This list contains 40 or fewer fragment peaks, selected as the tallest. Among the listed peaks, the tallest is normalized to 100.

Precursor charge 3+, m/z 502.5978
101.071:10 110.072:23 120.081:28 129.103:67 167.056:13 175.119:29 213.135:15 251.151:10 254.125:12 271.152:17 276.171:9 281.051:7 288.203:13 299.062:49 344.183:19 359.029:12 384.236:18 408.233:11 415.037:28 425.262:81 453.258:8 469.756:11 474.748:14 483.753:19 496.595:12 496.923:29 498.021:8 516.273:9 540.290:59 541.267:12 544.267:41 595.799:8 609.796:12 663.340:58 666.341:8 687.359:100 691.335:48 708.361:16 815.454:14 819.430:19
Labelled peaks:
mz,ion
175.119,y1 +R
288.203,y2 +L
425.262,y3 +H
213.135,y3++
540.290,y4 +D
687.359,y5 +F
344.183,y5++
815.454,y6 +K
408.233,y6++
271.152,b2 +NR
384.236,b3 +I
544.267,b4 +C[Carbamidomethyl]
691.335,b5 +F
819.430,b6 +K
483.753,b7++ +F
541.267,b8++ +D
609.796,b9++ +H
666.341,b10++ +L
254.125,b2-NH3
474.748,b7-H2O++
516.273,a4
663.340,a5
496.595,p-H2O+++
496.923,p-NH3+++
251.151,internal HL
276.171,internal FK
110.072,immonium H
120.081,immonium F
Top hit: NRIC[Carbamidomethyl]FKFDHLR, 99%
Calculated mass: 1504.7721 Da
Precursor mass error: -0.4 ppm
Protein's organism: Homo sapiens
Measured neutral mass: 1504.772 Da

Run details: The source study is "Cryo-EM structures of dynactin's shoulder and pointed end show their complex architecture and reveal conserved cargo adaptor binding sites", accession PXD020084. Sample species: Homo sapiens. The sample: run type: fraction series; material: purified dynactin complex from brain; treatment: BS3 crosslinking; dose: 1.5 mM BS3; time: 2 hours crosslinking at 4 °C; extract: strong cation exchange crosslink enrichment; fraction: SCX fractions 24-27. Enzyme used for proteolysis: trypsin. Recorded on Orbitrap Fusion Lumos.